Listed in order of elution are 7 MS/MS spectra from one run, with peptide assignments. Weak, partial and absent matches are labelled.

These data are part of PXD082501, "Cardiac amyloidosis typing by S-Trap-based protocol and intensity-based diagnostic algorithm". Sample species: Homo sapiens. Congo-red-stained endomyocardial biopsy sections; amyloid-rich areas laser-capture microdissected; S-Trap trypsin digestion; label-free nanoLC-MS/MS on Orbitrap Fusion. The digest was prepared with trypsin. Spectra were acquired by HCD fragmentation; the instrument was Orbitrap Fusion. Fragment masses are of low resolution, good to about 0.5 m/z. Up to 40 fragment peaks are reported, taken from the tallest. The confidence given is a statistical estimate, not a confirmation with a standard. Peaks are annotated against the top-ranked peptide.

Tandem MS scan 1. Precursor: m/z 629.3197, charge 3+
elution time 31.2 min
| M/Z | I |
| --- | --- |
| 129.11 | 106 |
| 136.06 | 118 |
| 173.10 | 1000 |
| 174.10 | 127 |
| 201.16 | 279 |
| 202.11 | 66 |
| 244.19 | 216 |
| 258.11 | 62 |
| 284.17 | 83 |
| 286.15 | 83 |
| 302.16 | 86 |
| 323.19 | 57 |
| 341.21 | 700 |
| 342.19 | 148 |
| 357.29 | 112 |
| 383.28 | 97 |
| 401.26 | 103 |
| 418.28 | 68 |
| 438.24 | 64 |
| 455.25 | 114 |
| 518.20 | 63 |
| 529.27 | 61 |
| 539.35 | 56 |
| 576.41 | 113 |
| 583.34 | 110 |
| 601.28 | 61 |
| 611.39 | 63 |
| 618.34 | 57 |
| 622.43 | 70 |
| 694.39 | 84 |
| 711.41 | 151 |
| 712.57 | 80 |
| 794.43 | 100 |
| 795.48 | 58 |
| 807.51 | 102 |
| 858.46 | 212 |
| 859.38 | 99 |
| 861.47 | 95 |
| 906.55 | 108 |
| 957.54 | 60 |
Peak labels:
mz,ion
173.10,a2
341.21,y3
201.16,b2
244.19,y2
858.46,y7
711.41,y6
455.25,y4
583.34,y5
129.11,y1-H2O
401.26,b4
859.38,y7 isotope
383.28,b4-H2O
861.47,b15-H2O(2+)
302.16,b3
694.39,y6-NH3
284.17,b3-H2O
712.57,y6 isotope
438.24,y4-NH3
601.28,y10(2+)
957.54,y8
323.19,y3-H2O
539.35,b5-H2O
Top candidate: TVTVK(+27.99)EDQVM(+15.99)QQNPPK
How sure: strong, 90%
Alternative assignments: none in contention
Intensity explained: 71%; Protein: Myosin-7 (MYH7, P12883)

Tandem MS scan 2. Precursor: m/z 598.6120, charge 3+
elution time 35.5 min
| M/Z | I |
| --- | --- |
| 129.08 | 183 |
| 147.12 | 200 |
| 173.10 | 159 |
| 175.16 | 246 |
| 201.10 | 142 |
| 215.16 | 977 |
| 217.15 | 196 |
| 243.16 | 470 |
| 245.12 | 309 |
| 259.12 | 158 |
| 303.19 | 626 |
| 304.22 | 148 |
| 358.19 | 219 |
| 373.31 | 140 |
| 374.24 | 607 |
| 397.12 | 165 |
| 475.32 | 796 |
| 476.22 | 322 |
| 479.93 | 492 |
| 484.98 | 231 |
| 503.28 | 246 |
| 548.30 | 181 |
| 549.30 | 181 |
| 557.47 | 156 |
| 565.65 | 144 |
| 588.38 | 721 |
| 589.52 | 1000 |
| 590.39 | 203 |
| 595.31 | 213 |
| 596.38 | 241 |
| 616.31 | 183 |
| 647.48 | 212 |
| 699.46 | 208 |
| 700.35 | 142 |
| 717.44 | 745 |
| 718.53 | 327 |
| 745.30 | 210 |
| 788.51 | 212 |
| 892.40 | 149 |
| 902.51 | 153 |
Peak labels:
mz,ion
589.52,y10(2+)
215.16,a2
475.32,y4
717.44,y6
588.38,y5
303.19,y2
374.24,y3
479.93,y12(3+)
243.16,b2
718.53,y6 isotope
476.22,y4 isotope
358.19,b3
788.51,y7
745.30,b6
699.46,y6-H2O
147.12,y1
616.31,b5
129.08,y1-H2O
902.51,y8
892.40,b7
373.31,b6(2+)
Top candidate: LEDEEEM(+15.99)NAELTAK(+27.99)K
How sure: strong, 90%
Alternative assignments: none in contention
Intensity explained: 71%

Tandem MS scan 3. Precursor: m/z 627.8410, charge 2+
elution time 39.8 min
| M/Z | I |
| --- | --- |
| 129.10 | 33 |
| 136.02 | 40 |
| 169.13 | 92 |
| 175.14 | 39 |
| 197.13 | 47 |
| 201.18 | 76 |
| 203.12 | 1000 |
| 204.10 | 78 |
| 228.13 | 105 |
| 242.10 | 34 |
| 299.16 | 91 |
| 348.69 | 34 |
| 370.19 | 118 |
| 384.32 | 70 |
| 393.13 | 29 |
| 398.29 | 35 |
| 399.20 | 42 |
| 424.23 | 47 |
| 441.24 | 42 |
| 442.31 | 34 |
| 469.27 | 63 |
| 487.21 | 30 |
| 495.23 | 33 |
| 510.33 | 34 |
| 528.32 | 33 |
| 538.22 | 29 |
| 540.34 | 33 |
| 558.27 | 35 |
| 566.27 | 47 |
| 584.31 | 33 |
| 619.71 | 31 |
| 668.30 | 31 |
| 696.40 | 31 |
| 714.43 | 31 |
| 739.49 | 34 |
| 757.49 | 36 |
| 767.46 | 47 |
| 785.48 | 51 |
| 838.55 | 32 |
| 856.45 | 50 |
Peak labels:
mz,ion
203.12,y2
370.19,b4
228.13,b2
299.16,b3
469.27,b5
785.48,b9
856.45,b10
767.46,b9-H2O
399.20,y4
441.24,a5
696.40,b8-H2O
714.43,b8
Top candidate: VQAAVGTSAAPVPS
How sure: very strong, 99%
Alternative assignments: none in contention
Intensity explained: 59%; Protein: Apolipoprotein E (APOE, P02649)

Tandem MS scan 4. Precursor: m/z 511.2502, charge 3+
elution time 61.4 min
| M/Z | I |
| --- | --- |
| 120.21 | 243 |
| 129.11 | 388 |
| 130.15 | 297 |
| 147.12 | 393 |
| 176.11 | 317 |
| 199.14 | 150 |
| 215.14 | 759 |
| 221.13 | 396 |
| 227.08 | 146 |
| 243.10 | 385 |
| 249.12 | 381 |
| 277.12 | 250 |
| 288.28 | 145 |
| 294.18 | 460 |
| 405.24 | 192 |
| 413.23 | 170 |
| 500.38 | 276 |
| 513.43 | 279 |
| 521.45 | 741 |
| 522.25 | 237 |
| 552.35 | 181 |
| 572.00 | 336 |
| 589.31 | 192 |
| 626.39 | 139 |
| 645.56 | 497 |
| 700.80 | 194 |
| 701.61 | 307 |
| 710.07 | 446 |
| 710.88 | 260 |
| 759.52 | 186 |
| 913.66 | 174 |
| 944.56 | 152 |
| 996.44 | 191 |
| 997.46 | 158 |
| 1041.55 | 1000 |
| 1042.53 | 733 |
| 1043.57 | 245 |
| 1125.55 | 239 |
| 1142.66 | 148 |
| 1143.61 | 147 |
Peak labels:
mz,ion
1041.55,y8
215.14,a2
521.45,y8(2+)
1042.53,y8 isotope
645.56,y10(2+)
294.18,y2
710.07,y11(2+)
147.12,y1
129.11,y1-H2O
243.10,b2
572.00,y9(2+)
277.12,y2-NH3 or y4(2+)
120.21,immonium F
1125.55,y9-NH3
700.80,y11-H2O(2+)
405.24,y3-H2O
552.35,y4
944.56,y7
1142.66,y9
Top candidate: IEFTPEQIEEFK with a sodium ion in place of a proton (+21.982 Da); the site is not settled
How sure: strong, 90%
Alternative assignments: none in contention
Protein: Myosin light chain 3 (MYL3, P08590)

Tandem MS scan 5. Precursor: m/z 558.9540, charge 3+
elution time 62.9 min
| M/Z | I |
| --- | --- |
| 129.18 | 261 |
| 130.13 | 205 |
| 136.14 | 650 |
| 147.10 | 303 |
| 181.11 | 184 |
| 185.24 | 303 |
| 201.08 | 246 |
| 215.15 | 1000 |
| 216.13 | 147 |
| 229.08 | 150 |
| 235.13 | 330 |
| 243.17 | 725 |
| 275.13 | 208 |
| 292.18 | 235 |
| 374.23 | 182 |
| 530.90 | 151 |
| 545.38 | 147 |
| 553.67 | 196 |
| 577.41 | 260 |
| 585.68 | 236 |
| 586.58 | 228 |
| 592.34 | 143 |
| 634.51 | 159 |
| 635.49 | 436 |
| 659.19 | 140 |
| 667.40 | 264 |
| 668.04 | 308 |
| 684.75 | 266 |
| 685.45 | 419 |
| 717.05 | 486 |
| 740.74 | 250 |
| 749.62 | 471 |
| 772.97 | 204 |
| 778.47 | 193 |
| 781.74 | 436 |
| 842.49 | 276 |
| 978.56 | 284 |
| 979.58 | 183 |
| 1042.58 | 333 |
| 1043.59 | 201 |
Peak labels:
mz,ion
215.15,a2
243.17,b2
136.14,immonium Y
717.05,y13(2+)
781.74,y14(2+)
1042.58,y10
147.10,y1
842.49,y8
667.40,y12(2+)
129.18,y1-H2O
201.08,y2-NH3
585.68,y11(2+)
275.13,y3
1043.59,y10 isotope
374.23,y4
634.51,y6
Top candidate: LEVYQSIADLM(+15.99)VGAK and a sodium ion in place of a proton (+21.982 Da), position not fixed by the fragments
How sure: strong, 90%
Alternative assignments: none in contention
Protein: Myosin-binding protein C, cardiac-type (MYBPC3, Q14896)

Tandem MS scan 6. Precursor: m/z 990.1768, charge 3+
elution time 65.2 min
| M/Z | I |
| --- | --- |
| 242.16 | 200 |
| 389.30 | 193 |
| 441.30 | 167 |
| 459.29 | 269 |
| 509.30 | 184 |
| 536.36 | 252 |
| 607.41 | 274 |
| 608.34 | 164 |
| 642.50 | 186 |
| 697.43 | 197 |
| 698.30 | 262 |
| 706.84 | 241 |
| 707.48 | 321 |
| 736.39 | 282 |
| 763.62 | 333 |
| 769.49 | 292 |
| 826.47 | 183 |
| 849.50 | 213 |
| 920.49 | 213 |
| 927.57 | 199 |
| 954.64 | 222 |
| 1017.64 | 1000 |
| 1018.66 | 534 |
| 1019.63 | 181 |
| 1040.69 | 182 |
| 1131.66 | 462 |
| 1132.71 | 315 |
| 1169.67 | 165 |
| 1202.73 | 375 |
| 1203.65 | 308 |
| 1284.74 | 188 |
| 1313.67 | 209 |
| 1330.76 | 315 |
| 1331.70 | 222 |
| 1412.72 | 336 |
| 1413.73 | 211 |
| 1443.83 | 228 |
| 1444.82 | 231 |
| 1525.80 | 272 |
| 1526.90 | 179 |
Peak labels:
mz,ion
1017.64,y10
1018.66,y10 isotope
1131.66,y11
1202.73,y12
1412.72,b13
763.62,b14(2+)
1132.71,y11 isotope
1330.76,y13
1203.65,y12 isotope
769.49,b7
736.39,y7
607.41,y6
1525.80,b14
459.29,b4
536.36,y5
706.84,b13(2+)
1444.82,y14 isotope
1443.83,y14
1331.70,y13 isotope
920.49,y9
849.50,y8
1413.73,b13 isotope
1313.67,y13-NH3
927.57,b9
389.30,y4
1284.74,b12
509.30,y10(2+) or b14(3+)
826.47,b8
1040.69,b10
1526.90,b14 isotope
441.30,b4-H2O
1169.67,b11
Top candidate: KDQSPGK(+27.99)GTLEDQIIQANPALEAFGNAK
How sure: strong, 90%
Alternative assignments: none in contention
Intensity explained: 84%; Protein: Myosin-7 (MYH7, P12883)

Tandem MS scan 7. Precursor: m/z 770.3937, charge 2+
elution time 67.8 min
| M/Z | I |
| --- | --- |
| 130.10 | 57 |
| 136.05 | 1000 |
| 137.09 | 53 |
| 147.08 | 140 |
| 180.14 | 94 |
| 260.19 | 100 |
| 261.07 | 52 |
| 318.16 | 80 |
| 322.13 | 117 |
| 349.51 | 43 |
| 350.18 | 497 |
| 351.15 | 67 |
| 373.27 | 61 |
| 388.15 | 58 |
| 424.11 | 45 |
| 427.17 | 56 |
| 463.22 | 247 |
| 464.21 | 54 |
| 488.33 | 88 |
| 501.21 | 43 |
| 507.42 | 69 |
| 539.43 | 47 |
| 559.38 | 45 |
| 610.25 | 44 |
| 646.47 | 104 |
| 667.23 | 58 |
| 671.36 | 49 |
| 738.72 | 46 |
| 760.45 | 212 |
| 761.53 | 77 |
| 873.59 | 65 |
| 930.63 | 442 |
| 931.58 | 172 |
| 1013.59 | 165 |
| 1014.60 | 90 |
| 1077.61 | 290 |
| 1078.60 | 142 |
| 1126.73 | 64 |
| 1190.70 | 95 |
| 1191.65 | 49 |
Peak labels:
mz,ion
136.05,immonium Y
350.18,b3
930.63,y9
1077.61,y10
463.22,b4
760.45,y7
931.58,y9 isotope
1078.60,y10 isotope
147.08,y1
322.13,a3
646.47,y6
260.19,y2
1190.70,y11
488.33,y4
351.15,b3 isotope
873.59,y8
373.27,y3
667.23,b6
130.10,y1-NH3
464.21,b4 isotope
1191.65,y11 isotope
539.43,y10(2+)
559.38,y5
610.25,b5
Top candidate: (+27.99)-SAYLM(+15.99)GLNSADLLK
How sure: moderate, 75%
Alternative assignments: S(+27.99)AYLM(+15.99)GLNSADLLK (very weak, 10%)
Same sequence; the site is what is uncertain.